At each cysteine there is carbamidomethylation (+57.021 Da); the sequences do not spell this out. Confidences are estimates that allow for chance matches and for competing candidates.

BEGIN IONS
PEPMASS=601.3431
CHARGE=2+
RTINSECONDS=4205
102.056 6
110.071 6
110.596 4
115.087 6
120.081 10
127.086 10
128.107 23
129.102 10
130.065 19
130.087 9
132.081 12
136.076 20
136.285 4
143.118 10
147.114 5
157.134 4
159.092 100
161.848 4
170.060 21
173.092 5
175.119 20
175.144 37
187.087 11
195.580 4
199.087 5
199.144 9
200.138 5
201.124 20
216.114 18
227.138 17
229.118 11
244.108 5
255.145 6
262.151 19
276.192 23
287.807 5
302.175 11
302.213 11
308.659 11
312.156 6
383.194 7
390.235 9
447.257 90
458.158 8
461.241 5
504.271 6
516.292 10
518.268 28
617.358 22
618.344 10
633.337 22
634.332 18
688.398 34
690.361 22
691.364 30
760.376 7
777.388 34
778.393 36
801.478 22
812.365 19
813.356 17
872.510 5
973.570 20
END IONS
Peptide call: VETALAIIESR - 99%
Molecular formula: C52H92N14O18; Mass error: +0.2 ppm; Bond coverage: 8 of 10; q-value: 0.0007; Protein match: Type III pantothenate kinase (PHATRDRAFT_50570, B7GEI7); Protein positions: 224-234; Organism: Phaeodactylum tricornutum; Stretches of unproven order: V1-E2, I8-E9
Assignments: 688.398 [y6]; 617.358 [y5]; 801.478 [y7]; 201.124 [a2]; 175.119 [y1]; 973.570 [y9]; 262.151 [y2]; 229.118 [b2]; 302.175 [a3]; 383.194 [b4-H2O]; 504.271 [y4]; 312.156 [b3-H2O]; 102.056 [immonium E]; 872.510 [y8]

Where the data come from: Species: Phaeodactylum tricornutum. Experimental condition: strain: Pt1 CCMP2561; material: cells; time: 7 days. The peptides result from digestion with trypsin. Instrument = Q Exactive HF; fragmentation = HCD.